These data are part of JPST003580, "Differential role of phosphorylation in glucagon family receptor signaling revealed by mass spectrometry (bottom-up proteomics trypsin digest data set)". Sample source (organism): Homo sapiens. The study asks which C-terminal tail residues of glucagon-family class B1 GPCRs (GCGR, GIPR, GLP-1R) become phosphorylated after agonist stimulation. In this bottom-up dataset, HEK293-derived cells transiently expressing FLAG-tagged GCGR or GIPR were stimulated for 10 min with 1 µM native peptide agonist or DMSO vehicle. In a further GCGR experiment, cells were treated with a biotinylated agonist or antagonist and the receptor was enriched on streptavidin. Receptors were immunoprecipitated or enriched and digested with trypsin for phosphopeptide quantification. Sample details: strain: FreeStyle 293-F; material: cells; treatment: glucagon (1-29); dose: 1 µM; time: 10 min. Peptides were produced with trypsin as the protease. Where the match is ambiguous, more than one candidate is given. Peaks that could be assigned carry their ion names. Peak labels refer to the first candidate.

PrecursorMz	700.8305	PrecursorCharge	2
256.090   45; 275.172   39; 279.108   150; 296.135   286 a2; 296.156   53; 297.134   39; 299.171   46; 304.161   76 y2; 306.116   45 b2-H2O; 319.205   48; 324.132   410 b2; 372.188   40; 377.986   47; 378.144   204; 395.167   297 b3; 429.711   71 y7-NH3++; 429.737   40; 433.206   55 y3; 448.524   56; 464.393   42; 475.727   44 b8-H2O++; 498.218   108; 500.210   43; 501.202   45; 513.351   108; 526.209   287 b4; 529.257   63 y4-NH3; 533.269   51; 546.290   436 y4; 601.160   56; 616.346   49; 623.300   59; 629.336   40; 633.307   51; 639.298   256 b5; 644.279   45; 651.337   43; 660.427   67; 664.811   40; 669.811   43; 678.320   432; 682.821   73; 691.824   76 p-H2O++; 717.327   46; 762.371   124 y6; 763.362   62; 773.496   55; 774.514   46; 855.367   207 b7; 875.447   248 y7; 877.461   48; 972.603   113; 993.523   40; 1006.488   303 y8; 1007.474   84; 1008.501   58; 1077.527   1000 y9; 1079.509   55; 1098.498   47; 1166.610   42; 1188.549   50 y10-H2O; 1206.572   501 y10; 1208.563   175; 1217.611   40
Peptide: [Carbamidomethyl]-HEAMITDLEER - 75%; alternatively H[Carbamidomethyl]EAMITDLEER - 15%
These differ only in where the modification sits.
Taxon: Homo sapiens | Measured neutral mass: 1399.646 Da